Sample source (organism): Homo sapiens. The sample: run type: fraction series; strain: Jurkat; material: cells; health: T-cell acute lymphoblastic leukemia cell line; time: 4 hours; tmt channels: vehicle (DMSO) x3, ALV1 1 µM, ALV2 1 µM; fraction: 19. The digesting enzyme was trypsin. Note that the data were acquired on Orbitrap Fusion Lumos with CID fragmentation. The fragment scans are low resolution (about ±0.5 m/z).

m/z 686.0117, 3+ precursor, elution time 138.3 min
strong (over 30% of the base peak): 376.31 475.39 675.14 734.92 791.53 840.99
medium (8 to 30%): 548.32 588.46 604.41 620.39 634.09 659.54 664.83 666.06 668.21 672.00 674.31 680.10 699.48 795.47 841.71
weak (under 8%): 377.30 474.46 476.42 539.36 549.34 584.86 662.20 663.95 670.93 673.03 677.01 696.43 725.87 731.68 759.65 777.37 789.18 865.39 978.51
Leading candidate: (tmt)-DMQPSM(ox)ESDMALVK(tmt)
Estimated confidence: 0.60
Alternatives: (tmt)-DMQPSMESDM(ox)ALVK(tmt) [0.25]; (tmt)-DM(ox)QPSMESDMALVK(tmt) [0.10]
The peaks do not settle the modification site.
Protein match: Microtubule-associated protein 4 (MAP4, P27816) | Species: Homo sapiens | Precursor neutral mass: 2055.013 Da
Ion assignments for the leading candidate:
376.31 → y1 +K(tmt)
475.39 → y2 +V
588.46 → y3 +L
659.54 → y4 +A
604.41 → b3 +(tmt)-DMQ
634.09 → b9^2+
699.48 → b10^2+ +M
734.92 → b11^2+ +A
840.99 → b13^2+ +LV
725.87 → b11-H2O^2+
680.10 → parent-H2O^3+
377.30 → y1 M+1